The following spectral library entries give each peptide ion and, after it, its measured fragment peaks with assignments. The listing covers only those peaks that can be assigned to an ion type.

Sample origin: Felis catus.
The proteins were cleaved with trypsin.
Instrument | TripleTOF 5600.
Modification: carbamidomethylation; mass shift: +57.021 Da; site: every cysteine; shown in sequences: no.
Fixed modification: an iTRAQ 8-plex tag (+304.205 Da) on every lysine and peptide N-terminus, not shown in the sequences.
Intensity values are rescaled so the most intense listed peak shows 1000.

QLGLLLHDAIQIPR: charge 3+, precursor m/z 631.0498
110.071,1000 (H immonium)
175.117,332 (y1)
242.148,205 (IQ internal)
253.094,299 (HD internal)
255.146,362 (y2-NH3)
433.267,697 (b1)
513.312,267 (y4)
546.352,332 (b2)
603.375,524 (b3)
697.422,575 (y6)
716.454,698 (b4)
812.474,548 (y7)
829.553,456 (b5)
949.534,332 (y8)
Confidence: 99%

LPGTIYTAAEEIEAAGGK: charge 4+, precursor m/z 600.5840
136.076,249 (Y immonium)
155.082,41 (PG internal)
173.093,79 (TA internal)
201.088,114 (AE internal)
215.140,44 (TI internal)
238.120,86 (PGT-H2O internal)
241.083,41 (EE-H2O internal)
256.129,47 (PGT internal)
259.094,80 (EE internal)
305.211,160 (whole tag)
330.129,67 (AEE internal)
390.297,107 (a1)
401.165,43 (AAEE internal)
418.295,1000 (b1)
451.315,85 (y1)
508.339,138 (y2)
565.358,371 (y3)
572.369,50 (b3)
636.402,143 (y4)
655.406,239 (b4-H2O)
673.414,177 (b4)
786.506,192 (b5)
836.480,51 (y6)
1103.629,51 (b8-H2O)
Confidence: 99%

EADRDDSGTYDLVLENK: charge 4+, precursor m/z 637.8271
136.074,329 (Y immonium)
451.321,218 (y1)
565.360,216 (y2)
694.406,157 (y3)
756.335,88 (b11-H2O^2+)
765.339,1000 (b11^2+)
807.480,158 (y4)
1006.475,143 (b6)
1223.580,88 (a9)
1233.554,91 (b9-H2O)
1251.579,222 (b9)
1414.623,114 (b10)
1642.764,202 (b12)
Confidence: 99%

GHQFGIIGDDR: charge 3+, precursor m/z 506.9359
101.073,107 (Q immonium)
110.073,634 (H immonium)
158.094,147 (y1-NH3)
175.120,569 (y1)
290.148,769 (y2)
305.214,67 (whole tag)
362.234,1000 (b1)
445.176,91 (y4-NH3)
462.192,157 (y4)
471.295,677 (a2)
499.293,139 (b2)
558.245,81 (y5-NH3)
575.281,298 (y5)
599.352,118 (a3)
627.348,198 (b3)
745.376,322 (y7)
831.450,125 (b5)
892.468,201 (y8)
1003.478,75 (y9-NH3)
Confidence: 99%